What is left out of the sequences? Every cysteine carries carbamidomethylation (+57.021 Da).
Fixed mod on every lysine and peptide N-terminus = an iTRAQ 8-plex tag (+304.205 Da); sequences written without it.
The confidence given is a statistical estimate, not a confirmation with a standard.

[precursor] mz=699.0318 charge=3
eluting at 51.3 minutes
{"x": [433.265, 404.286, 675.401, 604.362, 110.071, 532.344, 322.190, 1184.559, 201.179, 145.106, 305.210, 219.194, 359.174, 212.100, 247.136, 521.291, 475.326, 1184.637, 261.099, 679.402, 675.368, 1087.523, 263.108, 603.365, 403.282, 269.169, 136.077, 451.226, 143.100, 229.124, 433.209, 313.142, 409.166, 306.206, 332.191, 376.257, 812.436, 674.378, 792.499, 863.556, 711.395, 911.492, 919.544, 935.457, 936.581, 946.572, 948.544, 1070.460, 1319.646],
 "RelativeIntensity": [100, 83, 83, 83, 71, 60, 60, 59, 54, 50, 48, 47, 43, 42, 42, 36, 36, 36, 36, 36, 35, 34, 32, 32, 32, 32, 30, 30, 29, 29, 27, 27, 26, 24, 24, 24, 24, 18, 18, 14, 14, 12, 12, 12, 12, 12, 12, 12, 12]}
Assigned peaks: 322.190 = y2 +FR | 451.226 = y3 +E | 1087.523 = y8 | 1184.559 = y9 +P | 404.286 = b1 +V | 475.326 = b2 +A | 604.362 = b3 +E | 675.401 = b4 +A | 359.174 = internal PNF | 110.071 = imm. H
Best hit: VAEAHVPNFIFDEFR (confidence 99%)
Molecular formula: C91[13C]7H143N24[15N]O26
Matched intensity: 33%
Cleavages seen: 8 of 14
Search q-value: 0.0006
From protein: WASH complex subunit 5 (rCG_59552, A6HRM1)
Location: 849-863
Order not fixed by the main ion series: H5-V6, N8-D12, F14-R15

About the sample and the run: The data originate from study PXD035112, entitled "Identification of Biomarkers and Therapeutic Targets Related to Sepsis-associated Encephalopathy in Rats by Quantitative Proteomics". Biological source: Rattus norvegicus. The sample: strain: Sprague-Dawley; material: whole brain tissue; time: 24 h after surgery; mixed groups: cecal ligation and puncture sepsis and sham surgery. The peptides result from digestion with trypsin. Tandem mass spectra were obtained on TripleTOF 5600.